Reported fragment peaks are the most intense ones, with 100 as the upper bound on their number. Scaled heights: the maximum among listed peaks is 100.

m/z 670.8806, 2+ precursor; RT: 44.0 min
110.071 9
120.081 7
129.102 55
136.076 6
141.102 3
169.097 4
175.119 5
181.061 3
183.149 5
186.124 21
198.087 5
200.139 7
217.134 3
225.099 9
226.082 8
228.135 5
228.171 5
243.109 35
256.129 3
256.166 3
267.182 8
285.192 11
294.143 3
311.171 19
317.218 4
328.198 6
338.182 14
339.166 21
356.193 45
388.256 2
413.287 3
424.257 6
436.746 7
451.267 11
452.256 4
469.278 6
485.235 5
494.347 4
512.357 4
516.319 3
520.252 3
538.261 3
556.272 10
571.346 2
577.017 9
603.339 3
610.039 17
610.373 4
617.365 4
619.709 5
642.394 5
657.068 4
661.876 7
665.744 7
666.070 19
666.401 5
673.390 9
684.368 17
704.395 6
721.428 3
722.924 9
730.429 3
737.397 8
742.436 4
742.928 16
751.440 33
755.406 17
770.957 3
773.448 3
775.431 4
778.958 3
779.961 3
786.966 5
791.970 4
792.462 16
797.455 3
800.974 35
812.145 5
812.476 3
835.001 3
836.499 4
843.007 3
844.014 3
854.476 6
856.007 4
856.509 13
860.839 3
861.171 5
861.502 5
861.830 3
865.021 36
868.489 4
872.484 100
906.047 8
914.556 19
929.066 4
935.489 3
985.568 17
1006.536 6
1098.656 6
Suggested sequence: QNIIPASTGAAKAV (firm, 99%)
Modifications: none | Precursor error: +0.5 ppm | Share of listed intensity explained: 36% | Order taken from the database: Q1-N2, G9-A10, K12-V14
Assigned peaks:
- 225.10: b2-H2O
- 226.08: b2-NH3
- 243.11: b2
- 256.13: int. PAS
- 317.22: y3
- 328.20: a3
- 338.18: b3-H2O
- 339.17: b3-NH3
- 356.19: b3
- 388.26: y4
- 436.75: y10²⁺
- 451.27: b4-H2O
- 469.28: b4
- 485.24: int. PASTGA
- 516.32: y6
- 603.34: b13-H2O²⁺
- 617.37: y7
- 661.88: p-H2O²⁺
- 704.40: y8
- 775.43: y9
- 854.48: y10-H2O
- 872.48: y10
- 935.49: b10-H2O
- 985.57: y11
- 1006.54: b11-H2O
- 1098.66: y12

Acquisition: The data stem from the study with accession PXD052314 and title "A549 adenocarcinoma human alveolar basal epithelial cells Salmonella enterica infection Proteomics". The study covers Escherichia coli and Homo sapiens. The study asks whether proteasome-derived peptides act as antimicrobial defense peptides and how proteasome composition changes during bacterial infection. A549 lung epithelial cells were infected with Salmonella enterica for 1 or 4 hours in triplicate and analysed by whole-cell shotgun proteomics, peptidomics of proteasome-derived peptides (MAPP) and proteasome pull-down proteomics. Recorded for this sample: strain: A549; material: cells. Which protease was used? None; the peptides were measured undigested. How were the spectra acquired? On Orbitrap Exploris 480, using HCD.